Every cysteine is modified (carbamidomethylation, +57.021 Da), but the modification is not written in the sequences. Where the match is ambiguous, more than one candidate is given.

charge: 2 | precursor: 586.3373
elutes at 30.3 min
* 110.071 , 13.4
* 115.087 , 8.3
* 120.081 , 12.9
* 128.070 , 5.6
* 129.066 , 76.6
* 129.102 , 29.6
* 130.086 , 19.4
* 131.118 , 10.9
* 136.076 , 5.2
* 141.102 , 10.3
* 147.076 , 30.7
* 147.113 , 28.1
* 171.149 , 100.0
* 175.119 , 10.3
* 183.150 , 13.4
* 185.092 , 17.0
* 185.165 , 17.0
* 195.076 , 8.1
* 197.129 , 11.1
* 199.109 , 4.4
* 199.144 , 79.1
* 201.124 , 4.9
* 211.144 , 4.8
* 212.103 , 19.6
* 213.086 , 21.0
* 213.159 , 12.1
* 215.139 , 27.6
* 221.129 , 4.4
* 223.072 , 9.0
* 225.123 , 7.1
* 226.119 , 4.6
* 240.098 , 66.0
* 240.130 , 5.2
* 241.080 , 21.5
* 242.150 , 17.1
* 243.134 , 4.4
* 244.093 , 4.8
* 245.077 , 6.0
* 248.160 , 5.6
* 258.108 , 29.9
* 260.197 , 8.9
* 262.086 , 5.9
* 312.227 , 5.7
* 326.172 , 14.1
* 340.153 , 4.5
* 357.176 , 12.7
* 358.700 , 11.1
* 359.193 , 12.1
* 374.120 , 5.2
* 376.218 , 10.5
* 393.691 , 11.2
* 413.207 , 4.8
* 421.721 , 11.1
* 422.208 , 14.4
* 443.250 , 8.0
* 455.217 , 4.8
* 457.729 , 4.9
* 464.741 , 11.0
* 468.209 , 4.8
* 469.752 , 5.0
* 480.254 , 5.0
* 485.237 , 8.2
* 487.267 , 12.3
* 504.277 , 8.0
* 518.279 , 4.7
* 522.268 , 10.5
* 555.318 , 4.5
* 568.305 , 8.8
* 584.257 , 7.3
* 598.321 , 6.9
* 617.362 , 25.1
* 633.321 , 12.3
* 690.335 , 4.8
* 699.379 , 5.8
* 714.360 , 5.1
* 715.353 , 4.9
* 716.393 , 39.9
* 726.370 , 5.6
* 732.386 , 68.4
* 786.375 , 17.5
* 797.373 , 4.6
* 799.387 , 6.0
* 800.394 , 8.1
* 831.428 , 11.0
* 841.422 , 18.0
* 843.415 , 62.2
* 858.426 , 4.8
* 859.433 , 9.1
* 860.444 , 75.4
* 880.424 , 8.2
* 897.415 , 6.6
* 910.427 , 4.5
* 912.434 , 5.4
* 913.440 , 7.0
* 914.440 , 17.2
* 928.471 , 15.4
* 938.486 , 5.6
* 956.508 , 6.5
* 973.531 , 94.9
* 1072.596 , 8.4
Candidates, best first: {"VVIQDLQQTK": 0.99}
Modifications: none; Molecular formula: C51H90N14O17; Calculated monoisotopic mass: 1170.6608 Da; Precursor mass error: -0.7 ppm; Cleavages seen: 9 of 9; Protein: SH3 and multiple ankyrin repeat domains 2 (Shank2, D3Z5K8); Position in protein: 61-70; Neutral mass: 1170.660 Da; Order not fixed by the main ion series: none
Annotation:
129.10,y(1)-H2O
130.09,y(1)-NH3
147.11,y(1)
171.15,a(2)
185.17,int(VI-CO)
199.14,b(2)
213.16,int(VI)
242.15,int(IQ)
244.09,int(QD)
248.16,y(2)
312.23,b(3)
357.18,int(IQD)
359.19,y(3)-NH3
376.22,y(3)
421.72,y(7)-H2O++
422.21,y(7)-NH3++
485.24,int(QDLQ)
487.27,y(8)++
504.28,y(4)
555.32,b(5)
617.36,y(5)
715.35,y(6)-NH3
732.39,y(6)
843.42,y(7)-NH3
860.44,y(7)
956.51,y(8)-NH3
973.53,y(8)
1072.60,y(9)

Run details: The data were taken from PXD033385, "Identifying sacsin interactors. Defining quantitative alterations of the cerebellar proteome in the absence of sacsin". The study's record names Homo sapiens and Mus musculus. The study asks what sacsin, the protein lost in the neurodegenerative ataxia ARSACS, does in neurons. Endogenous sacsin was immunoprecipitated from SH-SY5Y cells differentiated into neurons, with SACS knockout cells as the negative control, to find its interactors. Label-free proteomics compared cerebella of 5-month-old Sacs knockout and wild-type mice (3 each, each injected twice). Digestion protease: trypsin. The fragmentation method was HCD.